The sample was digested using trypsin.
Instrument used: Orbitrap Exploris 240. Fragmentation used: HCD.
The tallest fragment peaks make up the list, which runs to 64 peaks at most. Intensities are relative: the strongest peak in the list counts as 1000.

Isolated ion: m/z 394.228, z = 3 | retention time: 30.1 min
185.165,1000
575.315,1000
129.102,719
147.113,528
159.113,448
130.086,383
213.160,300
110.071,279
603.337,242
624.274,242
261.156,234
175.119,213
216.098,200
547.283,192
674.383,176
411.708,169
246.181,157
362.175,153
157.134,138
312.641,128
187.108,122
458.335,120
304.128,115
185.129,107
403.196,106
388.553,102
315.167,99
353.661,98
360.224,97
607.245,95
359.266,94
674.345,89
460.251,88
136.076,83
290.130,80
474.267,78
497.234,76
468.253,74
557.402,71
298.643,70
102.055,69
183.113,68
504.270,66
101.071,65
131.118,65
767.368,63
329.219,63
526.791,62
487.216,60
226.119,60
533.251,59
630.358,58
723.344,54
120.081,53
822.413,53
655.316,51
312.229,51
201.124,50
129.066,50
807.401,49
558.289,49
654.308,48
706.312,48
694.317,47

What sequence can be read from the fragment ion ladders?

The precursor ion at m/z 394.228 carries charge 3+, so its neutral mass is 1179.662 Da.

y series (read from the C-terminus; start 19.018, water plus a proton):
y1 147.113: +128.095 = K
y2 246.181: +99.068 = V
y3 359.266: +113.085 = L/I
y4 458.335: +99.069 = V
y5 557.402: +99.067 = V
Interval from the last y ion to the full peptide (MH+): 623.27 = a stretch of undetermined residues

b ions, from the N-terminus, starting at a proton (1.007):
b(n) 487.216: +486.209 = a stretch of undetermined residues
b(n) 624.274: +137.058 = H
b(n) 723.344: +99.070 = V
b(n) 822.413: +99.069 = V
Mass difference, last b ion to MH+ minus H2O: 340.25 = a stretch of undetermined residues

That gives <486.209>HVVLVK; these steps do not settle the rest. Any L could be I.

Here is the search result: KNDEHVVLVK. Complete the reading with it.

486.209: KNDE, 486.207 by calculation
Calculated mass 1179.661 Da; observed 1179.662 Da.

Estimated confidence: 0.99
What each peak is:
mz,ion
102.055,imm. E
110.071,imm. H
129.102,y1-H2O
130.086,y1-NH3
147.113,y1
226.119,b2-NH3
246.181,y2
304.128,b5-NH3++
312.229,VVL internal
312.641,b5++
353.661,b6-NH3++
359.266,y3
362.175,b6++
388.553,precursor-NH3+++
403.196,b7-NH3++
411.708,b7++
458.335,y4
468.253,b8++
487.216,b4
526.791,y9++
557.402,y5
607.245,b5-NH3
624.274,b5
706.312,b6-NH3
723.344,b6
822.413,b7